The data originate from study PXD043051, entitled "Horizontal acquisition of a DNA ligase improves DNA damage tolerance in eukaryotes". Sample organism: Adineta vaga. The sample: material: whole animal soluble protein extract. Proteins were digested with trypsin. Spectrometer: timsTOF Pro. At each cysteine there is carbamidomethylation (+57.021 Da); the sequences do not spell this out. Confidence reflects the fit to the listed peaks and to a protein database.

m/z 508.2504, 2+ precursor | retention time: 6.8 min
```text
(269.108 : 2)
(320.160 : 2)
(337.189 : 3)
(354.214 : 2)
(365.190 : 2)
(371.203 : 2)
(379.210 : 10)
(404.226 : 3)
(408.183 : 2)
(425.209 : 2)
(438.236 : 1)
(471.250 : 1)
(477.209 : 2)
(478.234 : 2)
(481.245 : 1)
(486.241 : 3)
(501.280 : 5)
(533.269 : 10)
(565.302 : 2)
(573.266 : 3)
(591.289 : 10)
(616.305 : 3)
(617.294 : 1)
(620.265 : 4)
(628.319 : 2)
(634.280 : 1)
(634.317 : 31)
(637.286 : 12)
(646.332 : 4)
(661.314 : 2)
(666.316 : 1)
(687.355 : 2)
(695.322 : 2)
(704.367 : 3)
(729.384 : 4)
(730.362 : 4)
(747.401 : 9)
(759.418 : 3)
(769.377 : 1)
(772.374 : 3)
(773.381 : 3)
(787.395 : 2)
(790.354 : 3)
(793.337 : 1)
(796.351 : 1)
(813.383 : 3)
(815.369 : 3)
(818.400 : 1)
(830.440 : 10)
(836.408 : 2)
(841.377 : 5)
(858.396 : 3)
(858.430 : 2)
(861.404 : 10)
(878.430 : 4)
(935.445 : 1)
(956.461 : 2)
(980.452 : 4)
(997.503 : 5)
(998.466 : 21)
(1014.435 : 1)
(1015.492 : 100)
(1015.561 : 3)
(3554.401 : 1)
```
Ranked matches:
1. HMRPDGFR	99%
Modified residues: none
Formula: C43H66N16O11S
Theoretical neutral mass: 1014.4818 Da
Share of listed intensity explained: 52%
Bond coverage: 5 of 7
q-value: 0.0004
Precursor neutral mass: 1014.486 Da
Explained peaks: y3 +GFR 379.210 | y5 +PD 591.289 | y6 +R 747.401 | y7 +M 878.430 | b2 +HM 269.108 | b3 +R 425.209 | b5 +PD 637.286 | b7 +GF 841.377 | y4-NH3 477.209 | y6-H2O 729.384 | y6-NH3 730.362 | y6-H2O^2 365.190 | y7-NH3 861.404 | b3-NH3 408.183 | b5-NH3 620.265 | a7 813.383 | precursor 1015.492